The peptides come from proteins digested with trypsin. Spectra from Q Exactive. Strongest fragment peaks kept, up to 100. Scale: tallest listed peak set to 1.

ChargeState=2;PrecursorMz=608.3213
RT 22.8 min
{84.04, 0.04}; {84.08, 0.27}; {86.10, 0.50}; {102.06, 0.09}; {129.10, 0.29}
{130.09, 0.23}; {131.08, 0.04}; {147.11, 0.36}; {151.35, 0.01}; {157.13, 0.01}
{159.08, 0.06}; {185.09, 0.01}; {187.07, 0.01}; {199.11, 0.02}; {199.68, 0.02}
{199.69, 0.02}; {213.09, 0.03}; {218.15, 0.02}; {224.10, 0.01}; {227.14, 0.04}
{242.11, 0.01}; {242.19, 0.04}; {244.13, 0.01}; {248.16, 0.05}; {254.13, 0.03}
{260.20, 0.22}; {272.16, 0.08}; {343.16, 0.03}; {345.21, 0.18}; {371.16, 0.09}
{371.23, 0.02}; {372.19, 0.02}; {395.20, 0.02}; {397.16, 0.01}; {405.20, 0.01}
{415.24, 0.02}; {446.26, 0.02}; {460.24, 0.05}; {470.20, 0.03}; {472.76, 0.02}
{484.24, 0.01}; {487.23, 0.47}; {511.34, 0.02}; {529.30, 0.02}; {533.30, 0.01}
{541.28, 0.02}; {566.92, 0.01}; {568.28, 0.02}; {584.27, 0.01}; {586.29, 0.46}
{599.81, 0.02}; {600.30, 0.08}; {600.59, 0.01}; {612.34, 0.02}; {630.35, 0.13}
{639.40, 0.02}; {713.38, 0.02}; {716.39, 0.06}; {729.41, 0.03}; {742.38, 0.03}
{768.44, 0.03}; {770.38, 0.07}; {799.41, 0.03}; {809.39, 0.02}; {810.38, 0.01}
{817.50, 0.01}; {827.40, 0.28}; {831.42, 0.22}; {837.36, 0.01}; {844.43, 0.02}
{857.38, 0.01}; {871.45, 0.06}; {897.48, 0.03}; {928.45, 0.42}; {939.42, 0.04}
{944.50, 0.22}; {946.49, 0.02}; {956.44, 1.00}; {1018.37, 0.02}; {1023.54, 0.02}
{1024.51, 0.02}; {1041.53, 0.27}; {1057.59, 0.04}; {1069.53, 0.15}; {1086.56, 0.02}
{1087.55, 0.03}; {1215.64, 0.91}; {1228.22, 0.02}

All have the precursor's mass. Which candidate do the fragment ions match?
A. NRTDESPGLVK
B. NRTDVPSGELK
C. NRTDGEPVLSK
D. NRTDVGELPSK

Choice B, NRTDVPSGELK. Looking at matched b and y ions, we get 6 for A, 12 for B, 5 for C and 7 for D.

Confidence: 99%
Matched peaks:
imm(E-H2O)	84.04
imm(K-NH3)	84.08
imm(L/I)	86.10
imm(E)	102.06
y1-H2O	129.10
y1-NH3	130.09
y1	147.11
int(GE-CO)	159.08
int(PS)	185.09
int(GE)	187.07
int(PSG-H2O)	224.10
int(PSG)	242.11
y2-H2O	242.19
b2-NH3	254.13
y2	260.20
int(PSGE)	371.16
y3-H2O	371.23
b8-H2O^2	405.20
y4	446.26
b4-NH3	470.20
int(PSGEL)	484.24
b4	487.23
y5	533.30
b5-H2O	568.28
b5	586.29
prec-NH3^2	599.81
y6-H2O	612.34
y6	630.35
y7	729.41
a7	742.38
b7	770.38
a8	799.41
b8-H2O	809.39
b8-NH3	810.38
b8	827.40
a9	928.45
b9-NH3	939.42
b9	956.44
a10	1041.53
b10	1069.53
prec	1215.64